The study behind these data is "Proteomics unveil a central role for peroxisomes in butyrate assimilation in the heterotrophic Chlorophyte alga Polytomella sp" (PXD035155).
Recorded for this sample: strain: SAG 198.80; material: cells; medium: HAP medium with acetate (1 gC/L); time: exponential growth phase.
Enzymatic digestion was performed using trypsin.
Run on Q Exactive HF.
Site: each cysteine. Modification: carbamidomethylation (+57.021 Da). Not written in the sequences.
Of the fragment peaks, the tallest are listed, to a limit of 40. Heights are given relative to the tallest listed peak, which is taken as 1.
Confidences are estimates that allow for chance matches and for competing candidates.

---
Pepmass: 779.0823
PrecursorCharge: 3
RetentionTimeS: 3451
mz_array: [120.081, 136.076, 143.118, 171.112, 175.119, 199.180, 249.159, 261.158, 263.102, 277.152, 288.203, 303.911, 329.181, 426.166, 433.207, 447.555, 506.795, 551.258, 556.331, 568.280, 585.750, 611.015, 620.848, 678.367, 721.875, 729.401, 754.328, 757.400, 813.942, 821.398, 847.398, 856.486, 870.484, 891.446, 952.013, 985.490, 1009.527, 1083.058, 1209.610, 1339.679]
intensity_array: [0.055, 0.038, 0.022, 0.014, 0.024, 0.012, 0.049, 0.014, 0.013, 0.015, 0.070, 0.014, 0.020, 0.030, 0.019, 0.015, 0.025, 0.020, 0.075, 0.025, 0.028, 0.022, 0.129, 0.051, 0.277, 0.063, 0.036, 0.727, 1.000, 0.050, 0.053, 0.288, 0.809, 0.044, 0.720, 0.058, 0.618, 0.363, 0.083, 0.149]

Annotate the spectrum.
175.12 = y1, 288.20 = y2, 856.49 = y8, 506.80 = y9++, 556.33 = y10++, 620.85 = y11++, 678.37 = y12++, 721.88 = y13++, 757.40 = y14++, 813.94 = y15++, 870.48 = y16++, 952.01 = y17++, 1009.53 = y18++, 1083.06 = y19++, 171.11 = b2, 433.21 = b4, 143.12 = a2, 249.16 = int. YL-CO, 261.16 = int. LF, 263.10 = int. FD, 277.15 = int. YL, 426.17 = int. FDY, 120.08 = immonium F, 136.08 = immonium Y

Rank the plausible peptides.
GLFDYLIASDEVRPLSAAELR
Conf.: 99%

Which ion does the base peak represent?
m/z 813.942 = y15++; the last 15 residues (IASDEVRPLSAAELR), charge 2+.

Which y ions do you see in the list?
y1, y2, y8, y9, y10, y11, y12, y13, y14, y15, y16, y17, y18 and y19.

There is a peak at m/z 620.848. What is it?
m/z 620.848 is y11++: the last 11 residues (EVRPLSAAELR), charge 2+.